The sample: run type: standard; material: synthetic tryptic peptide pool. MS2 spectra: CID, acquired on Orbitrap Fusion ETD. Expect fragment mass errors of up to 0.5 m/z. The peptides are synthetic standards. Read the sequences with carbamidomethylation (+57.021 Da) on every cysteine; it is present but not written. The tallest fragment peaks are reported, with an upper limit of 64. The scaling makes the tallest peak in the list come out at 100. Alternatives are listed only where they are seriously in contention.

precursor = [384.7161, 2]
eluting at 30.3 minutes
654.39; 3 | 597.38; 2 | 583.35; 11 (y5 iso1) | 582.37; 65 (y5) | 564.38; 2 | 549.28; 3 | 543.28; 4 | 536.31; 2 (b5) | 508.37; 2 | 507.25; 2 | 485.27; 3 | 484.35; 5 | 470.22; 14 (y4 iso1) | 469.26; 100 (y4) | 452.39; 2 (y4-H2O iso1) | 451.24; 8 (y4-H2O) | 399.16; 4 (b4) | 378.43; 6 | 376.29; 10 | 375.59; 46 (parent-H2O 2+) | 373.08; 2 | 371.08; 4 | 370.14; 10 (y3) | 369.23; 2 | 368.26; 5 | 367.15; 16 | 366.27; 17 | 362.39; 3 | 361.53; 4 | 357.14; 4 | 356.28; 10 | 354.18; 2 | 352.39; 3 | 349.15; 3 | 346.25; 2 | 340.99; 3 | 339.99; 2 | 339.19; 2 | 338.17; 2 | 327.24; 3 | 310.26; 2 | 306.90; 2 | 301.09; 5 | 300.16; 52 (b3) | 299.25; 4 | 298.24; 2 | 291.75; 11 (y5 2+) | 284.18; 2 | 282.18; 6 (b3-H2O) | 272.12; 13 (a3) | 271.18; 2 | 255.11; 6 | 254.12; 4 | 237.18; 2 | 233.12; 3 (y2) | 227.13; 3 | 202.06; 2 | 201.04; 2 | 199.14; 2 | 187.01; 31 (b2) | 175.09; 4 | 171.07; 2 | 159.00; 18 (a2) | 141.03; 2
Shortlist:
#1 DAIVHTL, probability 0.99
Mods: none
Precursor error: -0.1 ppm
Matched intensity: 69%
Bond coverage: 4 of 6
Observed mass: 767.418 Da
Peptide ends: one end was not made by the enzyme